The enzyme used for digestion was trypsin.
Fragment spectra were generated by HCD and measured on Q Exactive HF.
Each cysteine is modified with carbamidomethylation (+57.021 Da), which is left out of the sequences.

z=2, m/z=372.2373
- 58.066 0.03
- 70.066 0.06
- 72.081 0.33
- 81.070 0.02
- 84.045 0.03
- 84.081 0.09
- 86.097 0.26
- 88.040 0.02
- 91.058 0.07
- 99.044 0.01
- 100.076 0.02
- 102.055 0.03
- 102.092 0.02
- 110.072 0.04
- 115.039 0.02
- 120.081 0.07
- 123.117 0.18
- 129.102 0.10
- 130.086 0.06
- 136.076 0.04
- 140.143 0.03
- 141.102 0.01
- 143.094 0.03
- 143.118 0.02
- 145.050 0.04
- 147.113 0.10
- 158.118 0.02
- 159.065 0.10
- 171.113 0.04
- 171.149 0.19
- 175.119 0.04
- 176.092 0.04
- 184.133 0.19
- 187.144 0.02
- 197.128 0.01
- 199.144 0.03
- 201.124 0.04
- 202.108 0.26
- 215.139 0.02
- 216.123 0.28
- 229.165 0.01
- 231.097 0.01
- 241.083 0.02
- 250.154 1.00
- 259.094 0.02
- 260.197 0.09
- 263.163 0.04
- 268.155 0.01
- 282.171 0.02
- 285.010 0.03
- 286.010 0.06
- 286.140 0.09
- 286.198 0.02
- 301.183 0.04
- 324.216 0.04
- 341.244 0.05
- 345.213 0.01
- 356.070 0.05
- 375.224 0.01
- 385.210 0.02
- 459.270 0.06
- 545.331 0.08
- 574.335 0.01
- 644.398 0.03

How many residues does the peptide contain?
The peptide is 7 residues long.

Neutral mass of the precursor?
The neutral mass is 742.460 Da, from (m/z − 1.00728) × 2.

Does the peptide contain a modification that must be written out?
Negative.

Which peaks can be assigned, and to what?
147.113: y1 +K
260.197: y2 +L
375.224: y3 +D
545.331: y5 +GL
644.398: y6 +V
199.144: b2 +VV
129.102: y1-H2O
130.086: y1-NH3
171.149: a2
286.140: int GLD
385.210: int VGLD
72.081: imm(V)
84.081: imm(K-NH3)
86.097: imm(L/I)
88.040: imm(D)

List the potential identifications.
VVGLDLK
How sure: high
Next best: none found

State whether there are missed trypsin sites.
None.

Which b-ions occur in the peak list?
b2.

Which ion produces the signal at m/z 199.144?
The ion observed at m/z 199.144 is b2. It represents the first 2 residues (VV), charge 1+.